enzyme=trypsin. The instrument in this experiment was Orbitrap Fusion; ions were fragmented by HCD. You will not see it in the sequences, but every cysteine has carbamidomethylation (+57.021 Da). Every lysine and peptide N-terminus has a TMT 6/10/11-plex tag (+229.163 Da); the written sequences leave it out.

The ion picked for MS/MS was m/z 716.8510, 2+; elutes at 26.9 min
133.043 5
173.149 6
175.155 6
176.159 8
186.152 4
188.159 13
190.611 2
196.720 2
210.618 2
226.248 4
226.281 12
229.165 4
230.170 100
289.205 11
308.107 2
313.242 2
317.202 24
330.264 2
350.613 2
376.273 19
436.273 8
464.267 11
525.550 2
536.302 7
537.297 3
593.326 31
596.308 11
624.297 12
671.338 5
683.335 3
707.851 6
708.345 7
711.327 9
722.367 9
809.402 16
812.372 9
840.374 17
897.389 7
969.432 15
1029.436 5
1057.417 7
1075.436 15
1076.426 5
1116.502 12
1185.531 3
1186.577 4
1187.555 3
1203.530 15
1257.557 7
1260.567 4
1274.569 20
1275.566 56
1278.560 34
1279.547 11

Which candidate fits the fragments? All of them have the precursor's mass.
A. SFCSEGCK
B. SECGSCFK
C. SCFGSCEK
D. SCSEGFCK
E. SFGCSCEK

Choice A, SFCSEGCK.

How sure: firm, 99%
Peak assignments: immonium C(cam) at 133.04 | whole tag at 230.17 | a1 at 289.21 | b1 at 317.20 | y1 at 376.27 | a2 at 436.27 | b2 at 464.27 | y2 at 536.30 | y3 at 593.33 | a3 at 596.31 | b3 at 624.30 | a4 at 683.34 | precursor-H2O++ at 707.85 | precursor-NH3++ at 708.35 | b4 at 711.33 | y4 at 722.37 | y5 at 809.40 | a5 at 812.37 | b5 at 840.37 | b6 at 897.39 | y6 at 969.43 | b7 at 1057.42 | y7 at 1116.50